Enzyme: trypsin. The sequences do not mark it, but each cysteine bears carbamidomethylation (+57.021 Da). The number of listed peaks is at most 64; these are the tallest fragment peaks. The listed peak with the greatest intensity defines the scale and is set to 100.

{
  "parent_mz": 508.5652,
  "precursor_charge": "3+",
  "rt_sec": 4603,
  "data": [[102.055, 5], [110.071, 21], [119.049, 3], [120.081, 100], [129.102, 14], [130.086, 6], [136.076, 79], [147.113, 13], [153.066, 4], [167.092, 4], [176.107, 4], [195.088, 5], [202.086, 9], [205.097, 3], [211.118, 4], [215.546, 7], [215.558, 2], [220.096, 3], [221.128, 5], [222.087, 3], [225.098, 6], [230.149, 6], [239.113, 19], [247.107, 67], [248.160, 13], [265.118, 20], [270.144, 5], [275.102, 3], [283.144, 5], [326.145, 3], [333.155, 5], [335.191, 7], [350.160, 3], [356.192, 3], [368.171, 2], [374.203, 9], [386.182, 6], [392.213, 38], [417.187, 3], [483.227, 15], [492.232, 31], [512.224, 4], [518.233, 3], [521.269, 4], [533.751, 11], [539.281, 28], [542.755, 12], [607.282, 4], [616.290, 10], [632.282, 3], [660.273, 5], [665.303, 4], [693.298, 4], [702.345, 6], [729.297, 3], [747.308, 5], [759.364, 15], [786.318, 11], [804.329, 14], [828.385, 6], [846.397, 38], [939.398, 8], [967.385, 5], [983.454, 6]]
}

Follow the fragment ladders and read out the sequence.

Neutral mass 1522.674 Da (precursor m/z 508.5652, 3+).

y ladder (C-terminus first), start = water + proton (19.018):
y1 147.113: +128.095 = K
y2 248.160: +101.047 = T
y3 335.191: +87.031 = S
y4 392.213: +57.022 = G
y5 539.281: +147.068 = F
y6 702.345: +163.064 = Y
y7 759.364: +57.019 = G
y8 846.397: +87.033 = S
y9 983.454: +137.057 = H
From the final y ion to the whole peptide (MH+): 540.23 = a gap (residues unknown)

That gives {540.23}HSGYFGSTK; these steps do not settle the rest.

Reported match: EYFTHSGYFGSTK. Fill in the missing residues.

540.23 Da is EYFT, whose residues add up to 540.222.
Its calculated mass is 1522.673 Da, and the precursor gives 1522.674.

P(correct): 0.99
Peaks accounted for:
- y1, 147.113
- y2, 248.160
- y3, 335.191
- y4, 392.213
- y5, 539.281
- y5 2+, 270.144
- y6, 702.345
- y7, 759.364
- y8, 846.397
- y9, 983.454
- y9 2+, 492.232
- y10 2+, 542.755
- y11 2+, 616.290
- y1-H2O, 129.102
- y1-NH3, 130.086
- y2-H2O, 230.149
- y4-H2O, 374.203
- y5-H2O, 521.269
- y8-H2O, 828.385
- y9-H2O 2+, 483.227
- y10-H2O 2+, 533.751
- y11-H2O 2+, 607.282
- b2-H2O, 275.102
- b5-H2O, 660.273
- b6-H2O, 747.308
- b7-H2O, 804.329
- b8-H2O, 967.385
- a1, 102.055
- a2, 265.118
- internal FG, 205.097
- internal TH-CO, 211.118
- internal HS, 225.098
- internal TH, 239.113
- internal THS, 326.145
- internal FTH-H2O, 368.171
- internal FTH, 386.182
- imm H, 110.071
- imm F, 120.081
- imm Y, 136.076